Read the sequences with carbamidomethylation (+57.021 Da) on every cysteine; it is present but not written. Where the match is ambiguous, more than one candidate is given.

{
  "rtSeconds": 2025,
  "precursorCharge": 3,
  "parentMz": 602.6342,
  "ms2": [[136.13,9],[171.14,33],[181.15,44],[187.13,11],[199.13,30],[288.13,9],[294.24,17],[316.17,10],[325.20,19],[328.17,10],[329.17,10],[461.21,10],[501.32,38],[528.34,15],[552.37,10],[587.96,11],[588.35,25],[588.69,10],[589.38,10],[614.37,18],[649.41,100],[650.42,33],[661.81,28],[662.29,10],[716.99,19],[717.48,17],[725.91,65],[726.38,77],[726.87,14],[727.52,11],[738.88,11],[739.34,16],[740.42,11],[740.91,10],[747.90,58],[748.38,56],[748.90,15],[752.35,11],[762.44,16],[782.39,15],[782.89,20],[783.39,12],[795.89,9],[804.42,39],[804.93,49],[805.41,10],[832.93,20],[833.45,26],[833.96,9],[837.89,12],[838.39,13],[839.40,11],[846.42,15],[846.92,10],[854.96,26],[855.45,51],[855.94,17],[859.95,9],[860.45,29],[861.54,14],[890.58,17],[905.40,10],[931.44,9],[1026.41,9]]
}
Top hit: SSTAVGTPDDIIPTFER (prob. 90%)
PTMs: none | Calculated mass: 1804.8843 Da | Error: -2.0 ppm | Matched intensity: 14% | Backbone bonds with an ion: 5 of 16 | Protein: Luciferase family protein (Nmar_1109, A9A4M7) | Observed mass: 1804.881 Da | Residues the ladder does not order: S2-D10, T14-R17
Assigned peaks:
325.20 → y5++
552.37 → y4+
649.41 → y5+
650.42 → y5+ M+1
762.44 → y6+
859.95 → y16++
931.44 → b10+

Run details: The sample material stems from Nitrosopumilus maritimus SCM1. Digestion of the proteins employed trypsin. Note that the instrument was Orbitrap Fusion. Fragment masses are of low resolution, good to about 0.5 m/z.